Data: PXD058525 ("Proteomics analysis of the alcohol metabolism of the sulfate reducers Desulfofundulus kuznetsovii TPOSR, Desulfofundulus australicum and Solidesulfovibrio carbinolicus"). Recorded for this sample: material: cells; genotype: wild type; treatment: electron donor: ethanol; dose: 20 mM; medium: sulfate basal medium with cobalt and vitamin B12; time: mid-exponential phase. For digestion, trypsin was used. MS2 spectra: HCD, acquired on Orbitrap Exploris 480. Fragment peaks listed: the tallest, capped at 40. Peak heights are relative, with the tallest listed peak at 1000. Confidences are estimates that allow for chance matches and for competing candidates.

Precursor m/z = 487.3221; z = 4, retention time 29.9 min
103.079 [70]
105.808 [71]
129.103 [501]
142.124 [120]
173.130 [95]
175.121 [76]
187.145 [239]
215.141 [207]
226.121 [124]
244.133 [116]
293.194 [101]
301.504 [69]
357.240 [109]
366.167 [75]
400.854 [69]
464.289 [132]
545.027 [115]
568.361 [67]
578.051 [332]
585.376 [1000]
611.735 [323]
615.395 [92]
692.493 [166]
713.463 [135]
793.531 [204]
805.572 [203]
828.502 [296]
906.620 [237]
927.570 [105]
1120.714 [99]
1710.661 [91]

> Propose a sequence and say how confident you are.
LTVIRPLLLVDKPTIVR
Assignment confidence: secure
Other contenders: none found

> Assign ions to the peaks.
y5 = 585.38 | y15³⁺ = 578.05 | y16³⁺ = 611.74 | y7 = 828.50 | a2 = 187.15 | b8 = 906.62 | b2 = 215.14 | b7 = 793.53 | y8²⁺ = 464.29 | int. DK = 244.13 | y14³⁺ = 545.03 | y6²⁺ = 357.24 | y8 = 927.57 | y5²⁺ = 293.19 | y1 = 175.12

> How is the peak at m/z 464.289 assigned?
Peak at m/z 464.289, assigned y8²⁺: the last 8 residues (VDKPTIVR), charge 2+.